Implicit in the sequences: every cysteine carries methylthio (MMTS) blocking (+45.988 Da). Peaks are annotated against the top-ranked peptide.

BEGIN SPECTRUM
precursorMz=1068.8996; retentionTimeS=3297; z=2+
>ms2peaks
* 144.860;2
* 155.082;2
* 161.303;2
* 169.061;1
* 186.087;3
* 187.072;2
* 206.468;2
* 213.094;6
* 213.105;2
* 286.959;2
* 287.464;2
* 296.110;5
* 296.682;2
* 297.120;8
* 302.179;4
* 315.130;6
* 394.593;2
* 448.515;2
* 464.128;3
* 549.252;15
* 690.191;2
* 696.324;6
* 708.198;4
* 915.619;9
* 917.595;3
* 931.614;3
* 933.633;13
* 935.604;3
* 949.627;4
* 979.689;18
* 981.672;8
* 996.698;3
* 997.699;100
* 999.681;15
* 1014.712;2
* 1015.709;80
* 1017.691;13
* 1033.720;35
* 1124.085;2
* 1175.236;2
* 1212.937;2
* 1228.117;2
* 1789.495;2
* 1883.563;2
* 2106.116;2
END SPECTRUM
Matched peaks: 169.061 b2-18, 187.072 b2, 296.110 y2, 297.120 b3-18, 315.130 b3, 464.128 b4, 549.252 y5, 690.191 b6-18, 696.324 y6, 708.198 b6
Candidate peptides:
  (fo)-GTQCEDINECEVFPGVCK, probability 40%

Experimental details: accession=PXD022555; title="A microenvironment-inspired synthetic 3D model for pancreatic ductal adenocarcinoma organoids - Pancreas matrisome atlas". Source organism: Mus musculus. Atlas of the normal mouse pancreas matrisome, built to inform a synthetic 3D matrix for pancreatic ductal adenocarcinoma organoids. Extracellular matrix proteins from normal pancreata of 10 C57BL/6 mice were profiled by label-free LC-MS/MS. Sample details: strain: C57BL/6; material: pancreas; health: normal; extract: extracellular matrix proteins. Protease used: trypsin. MS used: Q Exactive HF-X.